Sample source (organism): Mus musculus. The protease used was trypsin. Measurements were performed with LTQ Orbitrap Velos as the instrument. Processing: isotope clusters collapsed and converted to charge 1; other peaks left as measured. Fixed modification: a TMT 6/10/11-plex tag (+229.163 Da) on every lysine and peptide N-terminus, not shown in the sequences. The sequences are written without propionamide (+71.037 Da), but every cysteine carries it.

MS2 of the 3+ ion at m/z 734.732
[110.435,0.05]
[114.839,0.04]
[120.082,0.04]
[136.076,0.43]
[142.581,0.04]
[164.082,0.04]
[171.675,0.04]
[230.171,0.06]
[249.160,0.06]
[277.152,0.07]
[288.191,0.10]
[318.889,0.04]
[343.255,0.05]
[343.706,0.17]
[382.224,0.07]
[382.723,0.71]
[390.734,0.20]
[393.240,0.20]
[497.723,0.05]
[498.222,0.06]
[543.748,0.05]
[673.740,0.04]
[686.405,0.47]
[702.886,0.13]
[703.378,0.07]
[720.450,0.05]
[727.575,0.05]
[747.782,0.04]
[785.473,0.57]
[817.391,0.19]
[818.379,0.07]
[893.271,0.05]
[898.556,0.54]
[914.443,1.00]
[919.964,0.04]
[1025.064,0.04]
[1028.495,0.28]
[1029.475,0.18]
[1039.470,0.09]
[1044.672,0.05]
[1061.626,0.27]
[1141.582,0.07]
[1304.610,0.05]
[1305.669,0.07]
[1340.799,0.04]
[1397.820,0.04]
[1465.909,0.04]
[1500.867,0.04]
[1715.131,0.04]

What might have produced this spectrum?
ITNQVIYLNPPIEECR (0.99)

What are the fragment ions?
817.391 y6; 914.443 y7; 1028.495 y8; 1141.582 y9; 343.255 b1; 686.405 b4; 785.473 b5; 898.556 b6; 1061.626 b7; 136.076 immonium Y; 230.171 intact tag

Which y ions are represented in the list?
y6, y7, y8 and y9.

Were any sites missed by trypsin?
No missed sites.